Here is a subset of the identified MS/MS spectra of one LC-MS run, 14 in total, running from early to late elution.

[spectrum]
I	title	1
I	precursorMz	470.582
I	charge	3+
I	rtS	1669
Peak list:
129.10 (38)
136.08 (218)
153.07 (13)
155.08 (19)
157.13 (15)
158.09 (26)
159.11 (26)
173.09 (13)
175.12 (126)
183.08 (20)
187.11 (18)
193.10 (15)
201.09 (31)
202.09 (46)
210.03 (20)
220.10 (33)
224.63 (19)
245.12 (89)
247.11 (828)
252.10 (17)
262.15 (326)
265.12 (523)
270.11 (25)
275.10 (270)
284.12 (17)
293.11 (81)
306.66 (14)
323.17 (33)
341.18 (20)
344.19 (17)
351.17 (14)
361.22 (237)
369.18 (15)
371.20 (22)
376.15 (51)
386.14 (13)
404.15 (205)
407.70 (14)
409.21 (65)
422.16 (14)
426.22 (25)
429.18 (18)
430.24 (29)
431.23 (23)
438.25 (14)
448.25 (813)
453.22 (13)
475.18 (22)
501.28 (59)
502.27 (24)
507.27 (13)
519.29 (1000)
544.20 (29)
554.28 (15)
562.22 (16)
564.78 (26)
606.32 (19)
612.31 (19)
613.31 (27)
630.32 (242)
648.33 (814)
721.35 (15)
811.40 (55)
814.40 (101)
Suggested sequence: LAPDAKPYQGGHR (90%)
Explained peaks: 136.08 [imm. Y] | 175.12 [y1] | 814.40 [y7] | 409.21 [y11^3+] | 613.31 [y11^2+] | 158.09 [y1-NH3] | 564.78 [y10^2+] | 426.22 [y4] | 157.13 [a2] | 554.28 [y5] | 407.70 [y7^2+] | 507.27 [y9^2+]
Likely also present: EYEASVSR (2+), giving 262.15 [y2] | 293.11 [b2] | 361.22 [y3] | 422.16 [b3] | 448.25 [y4] | 519.29 [y5] | 648.33 [y6] | 811.40 [y7]

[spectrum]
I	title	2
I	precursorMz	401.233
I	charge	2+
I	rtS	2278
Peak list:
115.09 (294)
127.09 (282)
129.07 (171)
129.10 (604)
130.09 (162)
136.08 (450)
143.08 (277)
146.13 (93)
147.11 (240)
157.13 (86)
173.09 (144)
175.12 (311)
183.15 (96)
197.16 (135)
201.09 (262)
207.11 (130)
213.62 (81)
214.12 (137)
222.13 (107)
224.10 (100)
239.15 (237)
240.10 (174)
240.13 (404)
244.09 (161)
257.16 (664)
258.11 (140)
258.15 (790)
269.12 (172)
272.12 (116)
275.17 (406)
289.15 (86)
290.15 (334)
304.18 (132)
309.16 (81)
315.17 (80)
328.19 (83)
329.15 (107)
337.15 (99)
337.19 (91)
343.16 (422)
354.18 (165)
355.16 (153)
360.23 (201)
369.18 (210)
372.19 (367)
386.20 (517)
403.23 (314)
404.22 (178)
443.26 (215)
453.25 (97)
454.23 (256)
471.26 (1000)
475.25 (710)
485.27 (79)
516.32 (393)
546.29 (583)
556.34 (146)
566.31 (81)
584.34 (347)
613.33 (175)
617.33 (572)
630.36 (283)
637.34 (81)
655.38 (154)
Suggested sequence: KAGAAIDR (99%)
Explained peaks: 257.16 [b3] | 386.20 [y3-NH3] | 240.13 [b3-NH3] | 290.15 [y2] | 403.23 [y3] | 175.12 [y1] | 239.15 [b3-H2O] | 337.19 [y7^2+]
Likely also present: KQDVLAAAEQK (3+), giving 147.11 [y1] | 275.17 [y2] | 372.19 [b3] | 471.26 [b4] | 475.25 [y4] | 546.29 [y5] | 584.34 [b5] | 617.33 [y6] | 655.38 [b6]

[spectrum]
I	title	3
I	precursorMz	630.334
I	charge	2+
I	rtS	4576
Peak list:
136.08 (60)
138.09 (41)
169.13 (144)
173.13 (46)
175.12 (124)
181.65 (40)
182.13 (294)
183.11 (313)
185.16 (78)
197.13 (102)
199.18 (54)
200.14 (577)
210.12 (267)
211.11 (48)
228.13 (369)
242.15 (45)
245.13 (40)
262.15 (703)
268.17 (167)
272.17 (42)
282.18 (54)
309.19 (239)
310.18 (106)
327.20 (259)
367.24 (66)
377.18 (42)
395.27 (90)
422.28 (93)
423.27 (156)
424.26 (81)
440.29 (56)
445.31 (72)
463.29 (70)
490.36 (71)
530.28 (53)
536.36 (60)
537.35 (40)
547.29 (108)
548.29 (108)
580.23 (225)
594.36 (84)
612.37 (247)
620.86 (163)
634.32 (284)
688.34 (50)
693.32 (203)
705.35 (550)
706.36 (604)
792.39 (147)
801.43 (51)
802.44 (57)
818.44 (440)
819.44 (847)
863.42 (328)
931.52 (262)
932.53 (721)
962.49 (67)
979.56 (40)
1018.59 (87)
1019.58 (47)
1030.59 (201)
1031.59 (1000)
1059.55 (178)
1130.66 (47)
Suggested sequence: VTPVAVIGMGC(+57.02)R (90%)
Explained peaks: 863.42 [y8] | 183.11 [b2-H2O] | 580.23 [y5] | 693.32 [y6] | 1059.55 [y10] | 792.39 [y7] | 175.12 [y1] | 962.49 [y9] | 530.28 [y10^2+] | 173.13 [a2]
Likely also present: QVVILASGLDSR (2+), giving 228.13 [b2] | 262.15 [y2] | 327.20 [b3] | 377.18 [y3] | 440.29 [b4] | 547.29 [y5] | 634.32 [y6] | 705.35 [y7] | 818.44 [y8] | 931.52 [y9] | 1030.59 [y10]

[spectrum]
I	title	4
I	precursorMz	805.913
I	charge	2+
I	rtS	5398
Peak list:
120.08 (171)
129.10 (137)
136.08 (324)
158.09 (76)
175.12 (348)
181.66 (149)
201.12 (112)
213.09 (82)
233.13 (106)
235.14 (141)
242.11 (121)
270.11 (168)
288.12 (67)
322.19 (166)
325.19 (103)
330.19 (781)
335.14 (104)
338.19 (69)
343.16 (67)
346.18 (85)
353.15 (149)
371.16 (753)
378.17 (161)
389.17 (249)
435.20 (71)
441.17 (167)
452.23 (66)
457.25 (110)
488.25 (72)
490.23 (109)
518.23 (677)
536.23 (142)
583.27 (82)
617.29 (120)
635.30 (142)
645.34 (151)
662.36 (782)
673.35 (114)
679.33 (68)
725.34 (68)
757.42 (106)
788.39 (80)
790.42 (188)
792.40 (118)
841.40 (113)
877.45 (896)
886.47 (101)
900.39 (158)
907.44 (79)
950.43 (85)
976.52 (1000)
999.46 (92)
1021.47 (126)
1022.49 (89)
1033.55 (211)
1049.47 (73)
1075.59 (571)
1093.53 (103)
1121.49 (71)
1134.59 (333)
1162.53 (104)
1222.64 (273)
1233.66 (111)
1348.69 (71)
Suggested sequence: VYDVTFENVQAGLR (99%)
Explained peaks: 175.12 [y1] | 1134.59 [y10] | 136.08 [imm. Y] | 1033.55 [y9] | 120.08 [imm. F] | 378.17 [b3] | 235.14 [a2] | 1233.66 [y11] | 757.42 [y7] | 886.47 [y8] | 950.43 [b8-H2O] | 158.09 [y1-NH3] | 1348.69 [y12] | 725.34 [b6]
Likely also present: M(+15.99)LQESVDALFDNGR (2+), giving 346.18 [y3] | 518.23 [b4] | 792.40 [y7] | 1093.53 [y10]

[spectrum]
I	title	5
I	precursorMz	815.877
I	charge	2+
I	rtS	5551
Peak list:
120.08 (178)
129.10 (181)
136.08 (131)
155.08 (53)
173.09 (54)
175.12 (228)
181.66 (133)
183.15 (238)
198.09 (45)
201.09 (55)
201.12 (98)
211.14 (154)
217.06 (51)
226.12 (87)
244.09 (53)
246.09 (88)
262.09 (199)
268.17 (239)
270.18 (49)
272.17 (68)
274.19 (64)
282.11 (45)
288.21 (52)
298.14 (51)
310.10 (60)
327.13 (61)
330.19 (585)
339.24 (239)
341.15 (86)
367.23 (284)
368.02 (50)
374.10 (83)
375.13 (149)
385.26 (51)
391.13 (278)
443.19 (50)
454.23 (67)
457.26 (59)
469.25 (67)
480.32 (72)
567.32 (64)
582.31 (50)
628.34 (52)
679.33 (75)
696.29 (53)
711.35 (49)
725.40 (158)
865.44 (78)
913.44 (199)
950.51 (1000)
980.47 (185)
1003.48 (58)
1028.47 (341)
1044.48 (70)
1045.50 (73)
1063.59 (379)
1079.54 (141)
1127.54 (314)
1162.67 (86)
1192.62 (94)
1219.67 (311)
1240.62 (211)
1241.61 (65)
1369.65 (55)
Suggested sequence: M(+15.99)NELVDTTEMYLR (99%)
Explained peaks: 1028.47 [y8] | 1127.54 [y9] | 391.13 [b3] | 175.12 [y1] | 1240.62 [y10] | 262.09 [b2] | 913.44 [y7] | 136.08 [imm. Y] | 374.10 [b3-NH3] | 327.13 [b3-CH4SO] | 288.21 [y2] | 582.31 [y4] | 711.35 [y5] | 198.09 [b2-CH4SO]
Likely also present: AEPLGVLPQPNELPR (2+), giving 201.09 [b2] | 272.17 [y2] | 298.14 [b3] | 385.26 [y3] | 567.32 [b6] | 628.34 [y5] | 725.40 [y6] | 950.51 [y8] | 1063.59 [y9] | 1219.67 [y11]

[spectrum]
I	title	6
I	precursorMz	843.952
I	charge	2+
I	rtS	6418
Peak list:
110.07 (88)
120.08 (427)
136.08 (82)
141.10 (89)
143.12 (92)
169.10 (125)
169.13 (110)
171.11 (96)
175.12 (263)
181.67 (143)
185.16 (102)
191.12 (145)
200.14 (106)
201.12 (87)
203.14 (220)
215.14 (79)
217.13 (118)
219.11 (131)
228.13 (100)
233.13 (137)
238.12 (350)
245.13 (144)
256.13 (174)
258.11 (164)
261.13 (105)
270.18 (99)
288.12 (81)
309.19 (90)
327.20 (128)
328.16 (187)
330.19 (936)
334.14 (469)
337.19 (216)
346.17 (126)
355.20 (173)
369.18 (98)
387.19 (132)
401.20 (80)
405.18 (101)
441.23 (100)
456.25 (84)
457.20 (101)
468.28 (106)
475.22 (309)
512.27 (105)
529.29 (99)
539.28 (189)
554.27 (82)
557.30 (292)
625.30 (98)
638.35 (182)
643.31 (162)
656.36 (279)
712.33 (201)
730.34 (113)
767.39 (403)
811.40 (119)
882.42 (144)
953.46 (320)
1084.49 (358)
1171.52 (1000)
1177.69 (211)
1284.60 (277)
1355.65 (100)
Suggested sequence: VATDLGVPFTEPASVLA (90%)
Explained peaks: 120.08 [imm. F] | 656.36 [b7] | 203.14 [y2] | 539.28 [b6-H2O] | 638.35 [b7-H2O] | 387.19 [b4] | 369.18 [b4-H2O] | 171.11 [b2] | 143.12 [a2]
Likely also present: FADALSMADNVMTFR (2+), giving 175.12 [y1] | 219.11 [b2] | 334.14 [b3] | 405.18 [b4] | 554.27 [y4] | 767.39 [y6] | 882.42 [y7] | 953.46 [y8] | 1084.49 [y9] | 1171.52 [y10] | 1284.60 [y11] | 1355.65 [y12]

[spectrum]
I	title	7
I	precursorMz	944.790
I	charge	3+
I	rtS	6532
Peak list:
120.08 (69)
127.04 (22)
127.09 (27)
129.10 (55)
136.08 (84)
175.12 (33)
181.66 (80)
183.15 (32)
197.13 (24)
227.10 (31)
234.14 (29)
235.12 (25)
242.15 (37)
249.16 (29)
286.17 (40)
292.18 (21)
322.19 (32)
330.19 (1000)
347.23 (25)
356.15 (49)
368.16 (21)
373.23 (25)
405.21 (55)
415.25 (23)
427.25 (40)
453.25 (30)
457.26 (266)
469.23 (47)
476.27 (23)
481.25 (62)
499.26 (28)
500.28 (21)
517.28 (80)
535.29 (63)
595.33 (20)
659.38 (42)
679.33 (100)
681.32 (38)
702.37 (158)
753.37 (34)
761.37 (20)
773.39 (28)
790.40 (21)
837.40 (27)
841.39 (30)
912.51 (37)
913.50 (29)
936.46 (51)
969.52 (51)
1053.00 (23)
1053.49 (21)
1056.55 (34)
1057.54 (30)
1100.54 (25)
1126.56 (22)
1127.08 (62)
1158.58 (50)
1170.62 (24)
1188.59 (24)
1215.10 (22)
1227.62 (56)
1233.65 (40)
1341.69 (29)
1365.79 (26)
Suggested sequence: LGFYLVGYGC(+57.02)TTC(+57.02)IGNSGPLPEEISK (90%)
Explained peaks: 702.37 [y6] | 136.08 [imm. Y] | 120.08 [imm. F] | 481.25 [b4] | 1227.62 [y12] | 129.10 [y1-H2O] | 969.52 [y9] | 912.51 [y8] | 1056.55 [y10] | 453.25 [a4] | 234.14 [y2] | 347.23 [y3] | 476.27 [y4]

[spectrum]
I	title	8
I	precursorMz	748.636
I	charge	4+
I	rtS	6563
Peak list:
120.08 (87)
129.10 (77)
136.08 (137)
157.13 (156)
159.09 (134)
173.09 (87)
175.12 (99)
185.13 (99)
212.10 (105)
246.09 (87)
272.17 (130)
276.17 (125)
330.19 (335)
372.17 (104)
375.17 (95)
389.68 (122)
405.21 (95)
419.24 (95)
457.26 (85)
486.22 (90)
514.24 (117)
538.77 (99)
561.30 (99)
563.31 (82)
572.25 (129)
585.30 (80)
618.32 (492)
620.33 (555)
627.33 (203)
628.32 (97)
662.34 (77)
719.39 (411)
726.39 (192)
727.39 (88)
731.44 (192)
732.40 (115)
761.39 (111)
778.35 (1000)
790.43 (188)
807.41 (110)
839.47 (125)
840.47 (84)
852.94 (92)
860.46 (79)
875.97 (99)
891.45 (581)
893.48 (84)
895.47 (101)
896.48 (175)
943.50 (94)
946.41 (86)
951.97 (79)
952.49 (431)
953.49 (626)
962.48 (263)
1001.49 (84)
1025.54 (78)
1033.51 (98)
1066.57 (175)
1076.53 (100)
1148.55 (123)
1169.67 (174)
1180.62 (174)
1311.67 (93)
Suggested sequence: AEWGQPNYPVVPGHEIAGVVTAVGSEVTK (90%)
Explained peaks: 620.33 [y6] | 719.39 [y7] | 790.43 [y8] | 136.08 [imm. Y] | 159.09 [imm. W] | 572.25 [b5] | 875.97 [y18^2+] | 173.09 [a2] | 946.41 [b8] | 1001.49 [b19^2+] | 563.31 [y5] | 951.97 [b18^2+] | 129.10 [y1-H2O]
Likely also present: AWQQIVLGEADAAIC(+57.02)GGVETR (3+), giving 175.12 [y1] | 276.17 [y2] | 405.21 [y3] | 514.24 [b4] | 561.30 [y5] | 618.32 [y6] | 627.33 [b5] | 726.39 [b6] | 778.35 [y7] | 839.47 [b7] | 962.48 [y9] | 1025.54 [b9] | 1033.51 [y10]

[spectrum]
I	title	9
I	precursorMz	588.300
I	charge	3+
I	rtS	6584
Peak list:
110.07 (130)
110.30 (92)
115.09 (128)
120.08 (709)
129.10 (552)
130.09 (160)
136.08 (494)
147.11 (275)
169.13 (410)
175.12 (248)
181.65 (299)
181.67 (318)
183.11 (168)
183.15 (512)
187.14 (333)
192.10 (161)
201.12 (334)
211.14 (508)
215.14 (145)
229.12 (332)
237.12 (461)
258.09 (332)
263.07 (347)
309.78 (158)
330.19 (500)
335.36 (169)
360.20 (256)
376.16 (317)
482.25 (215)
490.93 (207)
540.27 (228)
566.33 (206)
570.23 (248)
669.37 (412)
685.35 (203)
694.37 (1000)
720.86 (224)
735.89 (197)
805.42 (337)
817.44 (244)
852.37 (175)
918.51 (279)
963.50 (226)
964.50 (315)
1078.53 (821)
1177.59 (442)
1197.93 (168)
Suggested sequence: LDM(+15.99)PLVDFFSHGGALK (90%)
Explained peaks: 694.37 [y13^2+] | 1078.53 [y10] | 120.08 [imm. F] | 129.10 [y1-H2O] | 1177.59 [y11] | 669.37 [y7] | 201.12 [a2] | 229.12 [b2] | 376.16 [b3] | 147.11 [y1] | 963.50 [y9] | 482.25 [y9^2+] | 130.09 [y1-NH3] | 110.07 [imm. H]

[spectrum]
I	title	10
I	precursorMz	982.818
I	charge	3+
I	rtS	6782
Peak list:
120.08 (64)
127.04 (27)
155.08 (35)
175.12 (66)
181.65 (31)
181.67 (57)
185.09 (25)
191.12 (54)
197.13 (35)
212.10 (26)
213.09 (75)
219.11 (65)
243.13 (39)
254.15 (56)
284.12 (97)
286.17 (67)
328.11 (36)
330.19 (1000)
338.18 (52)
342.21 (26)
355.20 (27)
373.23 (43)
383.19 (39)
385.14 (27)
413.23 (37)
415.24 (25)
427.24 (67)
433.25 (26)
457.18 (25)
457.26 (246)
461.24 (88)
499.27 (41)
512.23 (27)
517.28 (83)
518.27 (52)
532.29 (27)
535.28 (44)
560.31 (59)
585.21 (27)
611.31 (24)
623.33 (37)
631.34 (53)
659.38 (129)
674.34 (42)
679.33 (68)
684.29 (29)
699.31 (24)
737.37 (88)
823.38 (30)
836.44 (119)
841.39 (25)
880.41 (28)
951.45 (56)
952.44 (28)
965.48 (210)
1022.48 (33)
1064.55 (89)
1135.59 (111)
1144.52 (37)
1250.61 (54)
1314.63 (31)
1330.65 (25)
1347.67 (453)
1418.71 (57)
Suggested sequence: AFIEVAGPDDEIGLTAPDAVEVNWVYR (99%)
Explained peaks: 1347.67 [y11] | 965.48 [y7] | 836.44 [y6] | 1135.59 [y9] | 284.12 [internal-APD] | 1064.55 [y8] | 737.37 [y5] | 461.24 [b4] | 175.12 [y1] | 219.11 [b2] | 120.08 [imm. F] | 560.31 [b5] | 1418.71 [y12] | 1250.61 [y10] | 191.12 [a2] | 631.34 [b6] | 338.18 [y2] | 674.34 [y11^2+] | 499.27 [internal-VNWV] | 383.19 [internal-PDAV] | 1144.52 [b11] | 623.33 [y4] | 328.11 [internal-PDD] | 1314.63 [b13] | 385.14 [internal-GPDD] | 512.23 [internal-PDAVE] | 342.21 [internal-IEV] | 433.25 [a4] | 1330.65 [y11-NH3]

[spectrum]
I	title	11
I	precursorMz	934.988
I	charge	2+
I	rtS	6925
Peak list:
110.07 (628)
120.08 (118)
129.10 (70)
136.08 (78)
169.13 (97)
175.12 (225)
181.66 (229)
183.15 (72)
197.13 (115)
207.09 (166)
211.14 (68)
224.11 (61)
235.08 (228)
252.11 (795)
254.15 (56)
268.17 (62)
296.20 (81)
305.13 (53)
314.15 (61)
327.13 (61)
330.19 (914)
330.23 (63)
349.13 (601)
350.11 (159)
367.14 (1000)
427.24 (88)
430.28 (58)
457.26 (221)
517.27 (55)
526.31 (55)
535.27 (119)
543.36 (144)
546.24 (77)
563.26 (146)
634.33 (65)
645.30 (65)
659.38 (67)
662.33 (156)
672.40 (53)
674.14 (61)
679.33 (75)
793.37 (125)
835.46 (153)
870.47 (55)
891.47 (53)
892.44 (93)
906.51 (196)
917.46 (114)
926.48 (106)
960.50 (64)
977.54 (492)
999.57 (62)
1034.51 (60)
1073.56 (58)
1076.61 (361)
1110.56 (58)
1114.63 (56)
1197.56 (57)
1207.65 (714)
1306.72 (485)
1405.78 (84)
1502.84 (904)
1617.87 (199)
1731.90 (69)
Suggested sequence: HNDPVVMVAAYELLAAR (99%)
Explained peaks: 367.14 [b3] | 1502.84 [y14] | 252.11 [b2] | 1207.65 [y11] | 110.07 [imm. H] | 349.13 [b3-H2O] | 977.54 [y9] | 1306.72 [y12] | 1076.61 [y10] | 235.08 [b2-NH3] | 175.12 [y1] | 1617.87 [y15] | 906.51 [y8] | 350.11 [b3-NH3] | 662.33 [b6] | 835.46 [y7] | 563.26 [b5] | 543.36 [y5] | 793.37 [b7] | 197.13 [internal-PV] | 926.48 [precursor-NH3^2+] | 169.13 [internal-PV-CO] | 892.44 [b8] | 427.24 [internal-PVVM] | 1405.78 [y13] | 296.20 [internal-PVV] | 136.08 [imm. Y] | 546.24 [b5-NH3] | 1731.90 [y16] | 645.30 [b6-NH3] | 634.33 [a6] | 960.50 [y9-NH3] | 224.11 [a2] | 327.13 [internal-NDP] | 1034.51 [b10] | 430.28 [y4] | 1197.56 [b11] | 526.31 [internal-PVVMV] | 672.40 [y6]

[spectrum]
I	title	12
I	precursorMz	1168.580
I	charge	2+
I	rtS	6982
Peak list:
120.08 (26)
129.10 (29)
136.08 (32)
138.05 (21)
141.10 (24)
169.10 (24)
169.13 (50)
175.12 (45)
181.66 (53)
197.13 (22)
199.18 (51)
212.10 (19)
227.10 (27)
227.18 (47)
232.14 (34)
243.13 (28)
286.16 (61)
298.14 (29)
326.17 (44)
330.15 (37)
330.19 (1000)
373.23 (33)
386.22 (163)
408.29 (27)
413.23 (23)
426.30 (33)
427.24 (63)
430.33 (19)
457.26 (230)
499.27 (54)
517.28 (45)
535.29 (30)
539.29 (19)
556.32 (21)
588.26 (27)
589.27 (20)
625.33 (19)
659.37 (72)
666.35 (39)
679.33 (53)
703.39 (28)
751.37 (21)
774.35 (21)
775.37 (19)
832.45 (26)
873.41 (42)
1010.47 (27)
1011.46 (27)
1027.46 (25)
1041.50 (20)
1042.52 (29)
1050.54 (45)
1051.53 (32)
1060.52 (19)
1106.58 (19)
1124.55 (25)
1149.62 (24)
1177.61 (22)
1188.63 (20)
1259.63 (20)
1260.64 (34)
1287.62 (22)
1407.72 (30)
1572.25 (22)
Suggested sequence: ALPVEFDSAEQVFAEFGPVAGR (90%)
Explained peaks: 1050.54 [y10] | 175.12 [y1] | 1260.64 [y12-NH3] | 232.14 [y2] | 703.39 [y7] | 120.08 [imm. F] | 1124.55 [y21-NH3^2+] | 1149.62 [y11] | 556.32 [y6] | 1259.63 [y12-H2O] | 1041.50 [b10-H2O] | 539.29 [y6-NH3]

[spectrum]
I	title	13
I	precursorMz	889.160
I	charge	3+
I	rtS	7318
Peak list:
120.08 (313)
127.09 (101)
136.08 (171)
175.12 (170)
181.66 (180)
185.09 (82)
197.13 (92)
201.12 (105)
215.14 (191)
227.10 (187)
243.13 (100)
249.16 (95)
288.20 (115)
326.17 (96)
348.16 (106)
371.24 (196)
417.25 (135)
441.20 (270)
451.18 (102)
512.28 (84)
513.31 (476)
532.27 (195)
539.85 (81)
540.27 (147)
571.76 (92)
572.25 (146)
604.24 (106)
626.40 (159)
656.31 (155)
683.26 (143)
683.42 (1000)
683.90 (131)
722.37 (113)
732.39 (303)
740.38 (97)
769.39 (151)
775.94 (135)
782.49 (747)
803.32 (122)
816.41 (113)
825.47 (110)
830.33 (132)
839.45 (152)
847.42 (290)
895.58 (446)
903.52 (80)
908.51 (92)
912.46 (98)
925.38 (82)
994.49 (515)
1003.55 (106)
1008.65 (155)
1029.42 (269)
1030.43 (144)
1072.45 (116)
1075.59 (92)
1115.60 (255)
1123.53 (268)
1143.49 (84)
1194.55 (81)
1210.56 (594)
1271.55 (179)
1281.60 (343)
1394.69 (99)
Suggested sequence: IYPDLDVSLVPSPTC(+57.02)IIVGLPAGLR (99%)
Explained peaks: 683.42 [y7] | 782.49 [y8] | 513.31 [y5] | 895.58 [y9] | 441.20 [internal-PDLD] | 1115.60 [b10] | 136.08 [imm. Y] | 175.12 [y1] | 626.40 [y6] | 1008.65 [y10] | 656.31 [internal-PSPTC(+57.02)I] | 540.27 [internal-PDLDV] | 775.94 [y15^2+] | 683.90 [y13^2+] | 288.20 [y2] | 816.41 [b7] | 825.47 [y16^2+] | 326.17 [internal-PDL] | 249.16 [a2]
Likely also present: ELPEPDDEFAQLASEFDSIDELR (3+), giving 243.13 [b2] | 417.25 [y3] | 532.27 [y4] | 732.39 [y6] | 847.42 [y7] | 925.38 [b8] | 994.49 [y8] | 1072.45 [b9] | 1123.53 [y9] | 1210.56 [y10] | 1271.55 [b11] | 1281.60 [y11] | 1394.69 [y12]

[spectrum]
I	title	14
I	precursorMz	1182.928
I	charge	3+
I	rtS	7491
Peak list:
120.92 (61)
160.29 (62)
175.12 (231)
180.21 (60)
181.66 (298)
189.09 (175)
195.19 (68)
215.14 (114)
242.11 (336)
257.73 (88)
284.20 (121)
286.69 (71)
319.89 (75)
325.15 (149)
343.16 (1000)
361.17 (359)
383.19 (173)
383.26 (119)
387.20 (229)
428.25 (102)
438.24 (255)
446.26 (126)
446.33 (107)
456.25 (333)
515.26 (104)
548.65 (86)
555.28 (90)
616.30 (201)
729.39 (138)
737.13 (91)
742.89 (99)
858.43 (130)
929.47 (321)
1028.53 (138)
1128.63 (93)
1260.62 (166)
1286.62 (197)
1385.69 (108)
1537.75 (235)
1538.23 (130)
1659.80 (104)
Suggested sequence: TSATIPGLDTAPTNHQGLLSWVEEVAELTQPDR (90%)
Explained peaks: 343.16 [b4-H2O] | 361.17 [b4] | 242.11 [b3-H2O] | 456.25 [b5-H2O] | 929.47 [y8] | 175.12 [y1] | 387.20 [y3] | 616.30 [y5] | 1286.62 [y11] | 189.09 [b2] | 383.19 [internal-PGLD] | 1028.53 [b11] | 729.39 [y6] | 858.43 [y7] | 284.20 [internal-GLL] | 215.14 [internal-TI] | 1385.69 [y12] | 515.26 [y4]

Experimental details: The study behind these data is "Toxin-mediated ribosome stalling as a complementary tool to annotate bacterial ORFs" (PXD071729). Taxon: Mycobacterium tuberculosis H37Rv. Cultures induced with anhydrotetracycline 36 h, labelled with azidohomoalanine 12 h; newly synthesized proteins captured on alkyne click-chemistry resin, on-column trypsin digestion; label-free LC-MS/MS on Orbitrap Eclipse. Proteins were digested with trypsin. Acquired on Orbitrap Eclipse.